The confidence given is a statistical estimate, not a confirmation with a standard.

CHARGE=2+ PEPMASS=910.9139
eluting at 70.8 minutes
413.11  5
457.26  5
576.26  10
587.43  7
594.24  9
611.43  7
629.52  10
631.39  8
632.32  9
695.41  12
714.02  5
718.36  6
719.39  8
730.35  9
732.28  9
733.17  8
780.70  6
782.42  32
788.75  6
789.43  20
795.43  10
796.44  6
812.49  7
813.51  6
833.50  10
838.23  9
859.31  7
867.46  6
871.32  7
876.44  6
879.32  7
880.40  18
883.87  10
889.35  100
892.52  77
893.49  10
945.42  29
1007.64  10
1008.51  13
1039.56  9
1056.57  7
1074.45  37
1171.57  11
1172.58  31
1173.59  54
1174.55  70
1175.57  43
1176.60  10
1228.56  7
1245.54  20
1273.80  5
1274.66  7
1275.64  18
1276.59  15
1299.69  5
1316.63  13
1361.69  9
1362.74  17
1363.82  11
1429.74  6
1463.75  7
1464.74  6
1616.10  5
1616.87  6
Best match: FEDLAK[Carbamyl]EYSTDSSASK
Match confidence: probable
Monoisotopic mass: 1819.8112 Da
Mass error: +1.1 ppm
Backbone bonds with an ion: 7 of 15
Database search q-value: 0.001
Order taken from the database: F1-L4, D11-K16
Ion assignments: [(1074.45, "y10"), (782.42, "y8"), (945.42, "y9"), (1245.54, "y11"), (1316.63, "y12"), (695.41, "y7"), (576.26, "b5"), (730.35, "b6-NH3"), (594.24, "y6"), (1039.56, "b8"), (719.39, "a6"), (1056.57, "y10-H2O"), (859.31, "b7-NH3"), (1228.56, "y11-NH3"), (876.44, "b7"), (1299.69, "y12-NH3")]

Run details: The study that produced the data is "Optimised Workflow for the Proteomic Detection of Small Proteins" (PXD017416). Organism(s): Bacillus subtilis subsp. subtilis str. 168. Protease used: trypsin. MS/MS fragmentation: CID. Fragment tolerance: 0.5 m/z.